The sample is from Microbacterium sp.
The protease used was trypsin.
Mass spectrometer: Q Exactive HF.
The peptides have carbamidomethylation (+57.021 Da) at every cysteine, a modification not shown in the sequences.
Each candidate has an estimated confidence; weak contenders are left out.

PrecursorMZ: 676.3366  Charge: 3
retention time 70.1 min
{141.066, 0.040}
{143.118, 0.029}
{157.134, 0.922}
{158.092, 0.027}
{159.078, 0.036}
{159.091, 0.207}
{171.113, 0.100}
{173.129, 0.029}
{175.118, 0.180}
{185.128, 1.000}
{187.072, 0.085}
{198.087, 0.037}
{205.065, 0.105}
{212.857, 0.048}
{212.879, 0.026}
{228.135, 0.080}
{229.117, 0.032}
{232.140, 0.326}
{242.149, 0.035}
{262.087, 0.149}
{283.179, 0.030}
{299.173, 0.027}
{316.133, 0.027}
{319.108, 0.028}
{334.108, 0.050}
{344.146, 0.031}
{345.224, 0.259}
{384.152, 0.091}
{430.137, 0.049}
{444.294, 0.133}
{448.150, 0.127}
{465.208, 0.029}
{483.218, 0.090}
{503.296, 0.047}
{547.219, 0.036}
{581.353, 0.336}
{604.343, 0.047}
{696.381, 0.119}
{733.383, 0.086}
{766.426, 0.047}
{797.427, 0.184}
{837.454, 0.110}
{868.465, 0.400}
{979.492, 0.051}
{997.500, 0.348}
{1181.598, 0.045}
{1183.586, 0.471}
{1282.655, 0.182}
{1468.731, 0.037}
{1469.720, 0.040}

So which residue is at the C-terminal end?
It is arginine (R).

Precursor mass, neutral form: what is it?
It is 2025.988 Da, since (m/z − 1.00728) × 3 gives that value.

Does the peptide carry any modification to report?
Yes. The peptide carries the following: oxidation on M6.

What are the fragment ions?
m/z 143.118: int(IG-CO)
m/z 157.134: a2+
m/z 158.092: y1-NH3+
m/z 159.078: int(GE-CO)
m/z 159.091: imm. W
m/z 171.113: int(IG)
m/z 175.118: y1+
m/z 185.128: b2+
m/z 187.072: int(GE)
m/z 205.065: int(GM(ox))
m/z 228.135: int(IGG)
m/z 229.117: int(EV)
m/z 232.140: y2+
m/z 242.149: int(AIG)
m/z 262.087: int(GGM(ox))
m/z 299.173: int(AIGG)
m/z 319.108: int(GGM(ox)G)
m/z 334.108: int(M(ox)GE)
m/z 345.224: y3+
m/z 444.294: y4+
m/z 581.353: y5+
m/z 696.381: y6+
m/z 797.427: y7+
m/z 868.465: y8+
m/z 979.492: y9-H2O+
m/z 997.500: y9+
m/z 1183.586: y10+
m/z 1282.655: y11+
m/z 1468.731: y13+

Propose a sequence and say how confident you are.
* IAIGGM(ox)GEVWEATDHVIGR | 99%